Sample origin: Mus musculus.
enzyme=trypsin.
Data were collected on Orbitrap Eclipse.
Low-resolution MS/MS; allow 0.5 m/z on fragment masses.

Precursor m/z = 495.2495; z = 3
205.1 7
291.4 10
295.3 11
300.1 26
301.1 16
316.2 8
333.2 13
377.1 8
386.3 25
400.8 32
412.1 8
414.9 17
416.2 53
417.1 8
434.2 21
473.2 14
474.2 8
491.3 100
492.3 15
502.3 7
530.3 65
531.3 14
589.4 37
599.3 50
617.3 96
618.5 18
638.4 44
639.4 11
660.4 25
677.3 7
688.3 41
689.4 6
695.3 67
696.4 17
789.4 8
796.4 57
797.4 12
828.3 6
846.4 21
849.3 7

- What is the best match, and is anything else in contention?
  1. (tmt)-ADNSATGFGTGTR (confidence 99%)

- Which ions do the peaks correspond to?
  491.3 -> y5 | 617.3 -> b4 | 695.3 -> y7 | 530.3 -> b3 | 796.4 -> y8 | 416.2 -> b2 | 638.4 -> y6 | 688.3 -> b5 | 589.4 -> a4 | 660.4 -> a5 | 386.3 -> b6-H2O²⁺ | 434.2 -> y4 | 846.4 -> b7 | 618.5 -> b4 M+1 | 696.4 -> y7 M+1 | 414.9 -> b7-H2O²⁺ | 492.3 -> y5 M+1 | 531.3 -> b3 M+1 | 473.2 -> y5-H2O | 333.2 -> y3 | 797.4 -> y8 M+1 | 639.4 -> y6 M+1 | 417.1 -> b2 M+1 | 316.2 -> y3-NH3 | 789.4 -> b6 | 677.3 -> y7-H2O | 849.3 -> y9-H2O | 502.3 -> a3 | 689.4 -> b5 M+1 | 828.3 -> b7-H2O

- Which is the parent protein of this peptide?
  Aminopeptidase N (Anpep, P97449), residues 922 to 934.

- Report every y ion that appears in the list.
  y3, y4, y5, y6, y7 and y8.